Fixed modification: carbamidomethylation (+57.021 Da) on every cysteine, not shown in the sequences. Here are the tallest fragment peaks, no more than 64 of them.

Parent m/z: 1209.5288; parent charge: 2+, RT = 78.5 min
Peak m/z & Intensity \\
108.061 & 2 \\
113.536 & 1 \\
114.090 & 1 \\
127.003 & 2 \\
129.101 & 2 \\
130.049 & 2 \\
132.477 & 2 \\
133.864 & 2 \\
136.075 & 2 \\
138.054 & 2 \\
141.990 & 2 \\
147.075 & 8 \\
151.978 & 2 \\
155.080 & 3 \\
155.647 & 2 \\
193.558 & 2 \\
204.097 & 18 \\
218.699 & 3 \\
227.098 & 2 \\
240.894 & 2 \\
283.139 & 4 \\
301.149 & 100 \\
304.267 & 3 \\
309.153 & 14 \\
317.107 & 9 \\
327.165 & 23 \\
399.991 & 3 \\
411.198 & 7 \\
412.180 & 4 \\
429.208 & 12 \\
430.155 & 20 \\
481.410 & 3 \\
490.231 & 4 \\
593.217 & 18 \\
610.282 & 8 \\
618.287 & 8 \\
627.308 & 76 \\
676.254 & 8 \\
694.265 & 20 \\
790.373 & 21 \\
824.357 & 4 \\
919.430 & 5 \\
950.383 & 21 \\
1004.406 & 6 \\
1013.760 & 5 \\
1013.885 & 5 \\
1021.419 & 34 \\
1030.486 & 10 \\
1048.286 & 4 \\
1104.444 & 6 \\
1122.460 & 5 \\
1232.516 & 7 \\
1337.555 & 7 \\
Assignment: (ac)-ASNDYTQQATQSYGAYPTQPGQ [high]
Mods: acetylation on the N-terminus; Calculated monoisotopic mass: 2417.0408 Da; Mass error: +0.9 ppm; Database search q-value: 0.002; Source protein: RNA-binding protein FUS (FUS, P35637); Precursor neutral mass: 2417.043 Da; Order taken from the database: A1-D4, Q11-S12, Y13-A15, P17-T18
Ions assigned:
- 301.149: y3
- 627.308: y6
- 1021.419: b9
- 327.165: int PTQ
- 950.383: b8
- 790.373: y7
- 694.265: b6
- 430.155: b4
- 204.097: y2
- 593.217: b5
- 309.153: int PTQ-H2O
- 429.208: y4
- 317.107: int SND
- 676.254: b6-H2O
- 147.075: y1
- 610.282: y6-NH3
- 411.198: y4-H2O
- 1337.555: b12
- 1232.516: b11-H2O
- 1122.460: b10
- 412.180: y4-NH3
- 283.139: y3-H2O
- 490.231: int YPTQ
- 155.080: int PG
- 136.075: imm(Y)
- 130.049: y1-NH3

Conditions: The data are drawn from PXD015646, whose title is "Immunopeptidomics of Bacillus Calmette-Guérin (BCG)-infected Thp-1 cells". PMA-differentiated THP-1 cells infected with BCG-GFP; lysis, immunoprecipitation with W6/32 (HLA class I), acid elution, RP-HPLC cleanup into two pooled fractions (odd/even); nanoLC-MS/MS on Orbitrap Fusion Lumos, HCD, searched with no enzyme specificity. Sample details: organism: Homo sapiens infected with Mycobacterium bovis BCG; strain: THP-1; material: macrophage-like cells (PMA-differentiated); treatment: infection with BCG-GFP; extract: HLA class I-bound peptides (W6/32 immunoprecipitation); fraction: pooled odd HPLC fractions. Was there a digestion step? No, the peptides were measured without protease treatment. Measured on Orbitrap Fusion Lumos.